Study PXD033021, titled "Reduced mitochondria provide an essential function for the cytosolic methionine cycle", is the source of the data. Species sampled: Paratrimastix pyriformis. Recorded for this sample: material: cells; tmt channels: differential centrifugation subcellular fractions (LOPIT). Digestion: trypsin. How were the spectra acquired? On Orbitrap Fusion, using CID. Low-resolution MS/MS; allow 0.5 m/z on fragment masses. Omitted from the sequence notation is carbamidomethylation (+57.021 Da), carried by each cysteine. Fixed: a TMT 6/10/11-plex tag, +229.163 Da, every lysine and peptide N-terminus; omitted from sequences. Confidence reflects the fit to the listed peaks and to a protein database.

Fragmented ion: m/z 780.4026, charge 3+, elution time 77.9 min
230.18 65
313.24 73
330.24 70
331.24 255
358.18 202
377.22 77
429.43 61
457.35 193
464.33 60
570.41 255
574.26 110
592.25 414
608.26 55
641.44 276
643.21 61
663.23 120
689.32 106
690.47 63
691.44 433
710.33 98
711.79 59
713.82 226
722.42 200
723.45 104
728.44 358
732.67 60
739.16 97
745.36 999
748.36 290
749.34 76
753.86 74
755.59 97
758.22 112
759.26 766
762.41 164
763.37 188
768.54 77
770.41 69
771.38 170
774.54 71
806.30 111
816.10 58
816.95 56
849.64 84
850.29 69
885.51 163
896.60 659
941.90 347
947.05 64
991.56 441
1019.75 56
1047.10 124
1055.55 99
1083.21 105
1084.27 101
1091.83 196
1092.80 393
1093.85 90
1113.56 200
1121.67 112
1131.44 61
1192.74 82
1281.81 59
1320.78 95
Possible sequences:
1. QVIASPAPQAQWEEEDRR, firm, 99%
Mods: only the fixed ones; Precursor error: -0.4 ppm; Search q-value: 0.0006; Organism: Paratrimastix pyriformis; Peptide ends: one end was not made by the enzyme; Order not shown by the fragments: P8-Q9, E13-D16
Assignments: y2-H2O = 313.24, a1 = 330.24, y2 = 331.24, b1 = 358.18, b2 = 457.35, b3 = 570.41, y8 2+ = 574.26, b4 = 641.44, y11-NH3 2+ or y11-H2O 2+ = 713.82, y11 2+ = 722.42, b5 = 728.44, b12 2+ = 753.86, y12 2+ = 758.22, precursor-H2O 3+ = 774.54, y13 2+ = 806.30, y15 2+ = 885.51, b7 = 896.60, y16 2+ = 941.90, y17 2+ = 991.56, b17 2+ = 1083.21, b9 = 1121.67, b10 = 1192.74, b11 = 1320.78